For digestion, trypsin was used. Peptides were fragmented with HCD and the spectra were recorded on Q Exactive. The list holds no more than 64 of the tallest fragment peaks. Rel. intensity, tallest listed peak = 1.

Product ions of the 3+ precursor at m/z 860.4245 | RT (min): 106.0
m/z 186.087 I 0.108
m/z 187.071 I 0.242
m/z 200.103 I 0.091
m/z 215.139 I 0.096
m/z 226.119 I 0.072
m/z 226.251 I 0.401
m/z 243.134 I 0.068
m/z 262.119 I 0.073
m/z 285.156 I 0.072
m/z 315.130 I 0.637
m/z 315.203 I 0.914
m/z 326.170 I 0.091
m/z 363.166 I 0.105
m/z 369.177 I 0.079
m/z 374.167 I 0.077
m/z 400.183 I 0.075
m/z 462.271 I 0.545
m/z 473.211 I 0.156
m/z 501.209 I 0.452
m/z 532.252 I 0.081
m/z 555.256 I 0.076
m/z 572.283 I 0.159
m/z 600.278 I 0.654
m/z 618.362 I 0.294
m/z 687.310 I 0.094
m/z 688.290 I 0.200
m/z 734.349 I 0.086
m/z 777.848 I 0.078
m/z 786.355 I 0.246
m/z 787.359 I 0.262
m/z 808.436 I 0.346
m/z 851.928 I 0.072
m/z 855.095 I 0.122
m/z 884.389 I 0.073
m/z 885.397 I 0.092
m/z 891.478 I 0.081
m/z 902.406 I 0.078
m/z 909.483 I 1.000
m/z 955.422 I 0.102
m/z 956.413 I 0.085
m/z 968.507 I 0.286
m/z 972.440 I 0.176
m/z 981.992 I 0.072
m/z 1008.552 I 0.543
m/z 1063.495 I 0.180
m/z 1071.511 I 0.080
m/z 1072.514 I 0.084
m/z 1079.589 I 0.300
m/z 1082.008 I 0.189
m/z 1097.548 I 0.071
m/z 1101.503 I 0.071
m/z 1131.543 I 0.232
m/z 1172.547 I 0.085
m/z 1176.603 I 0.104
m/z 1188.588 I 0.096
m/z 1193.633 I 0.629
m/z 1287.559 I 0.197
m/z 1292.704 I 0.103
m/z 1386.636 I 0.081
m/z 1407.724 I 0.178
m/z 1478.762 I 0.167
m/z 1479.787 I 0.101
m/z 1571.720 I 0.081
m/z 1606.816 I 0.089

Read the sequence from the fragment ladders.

The precursor has m/z 860.4245 and charge 3+, which gives a neutral mass of 2578.252 Da.

Start at 19.018 (water plus a proton) and follow the y series from the C-terminus:
y? 315.203: +296.185 = a gap, left open
y? 462.271: +147.068 = F
y? 618.362: +156.091 = a gap that fits R, or G + V (order open)
y? 808.436: +190.074 = W(+3.99)
y? 909.483: +101.047 = T
y? 1008.552: +99.069 = V
y? 1079.589: +71.037 = A
y? 1193.633: +114.044 = N
y? 1292.704: +99.071 = V
y? 1407.724: +115.020 = D
y? 1478.762: +71.038 = A
y? 1606.816: +128.054 = Q
Mass difference, last y ion to MH+: 972.44 = a gap, left open

For the b series, read from the N-terminus and start from a proton (1.007):
b? 187.071: +186.064 = a gap that fits W, or A + D, or E + G (order open)
b? 315.130: +128.059 = Q
b? 501.209: +186.079 = W
b? 600.278: +99.069 = V
b? 687.310: +87.032 = S
b? 902.406: +215.096 = a gap that fits N + T, or Q + S (order open)
b? 1101.503: +199.097 = a gap that fits A + Q (order open)
b? 1287.559: +186.056 = a gap that fits A + D, or E + G (order open)
b? 1386.636: +99.077 = V
b? 1571.720: +185.084 = a gap that fits A + N, or G + Q (order open)

b 902.406 plus y 1606.816 differs from the neutral mass plus two protons by 71.04 = A

These steps get as far as [gap 186.064]QWVS[gap 215.096]AQADVNAVTW[Trp->Kynurenin][gap 156.091]F[gap 296.185], leaving the gaps open.

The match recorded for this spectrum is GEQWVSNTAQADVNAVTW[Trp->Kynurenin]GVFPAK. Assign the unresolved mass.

- GE: calculated 186.064, observed 186.064
- NT: calculated 215.091, observed 215.096
- GV: calculated 156.090, observed 156.091
- PAK: calculated 296.185, observed 296.185
The peptide's calculated mass is 2578.245 Da.

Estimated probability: 90%
Peak identities: 186.087 = int(NA) | 187.071 = b2 | 200.103 = int(AQ) | 285.156 = int(VNA) | 315.130 = b3 | 315.203 = y3 | 374.167 = int(SNTA) | 400.183 = int(ADVN) | 462.271 = y4 | 473.211 = a4 | 501.209 = b4 | 572.283 = a5 | 600.278 = b5 | 618.362 = y6 | 687.310 = b6 | 808.436 = y7 | 884.389 = b8-H2O | 891.478 = y8-H2O | 902.406 = b8 | 909.483 = y8 | 955.422 = b9-H2O | 956.413 = b9-NH3 | 1008.552 = y9 | 1079.589 = y10 | 1101.503 = b10 | 1176.603 = y11-NH3 | 1188.588 = y22-NH3^2 | 1193.633 = y11 | 1287.559 = b12 | 1292.704 = y12 | 1386.636 = b13 | 1407.724 = y13 | 1478.762 = y14 | 1571.720 = b15 | 1606.816 = y15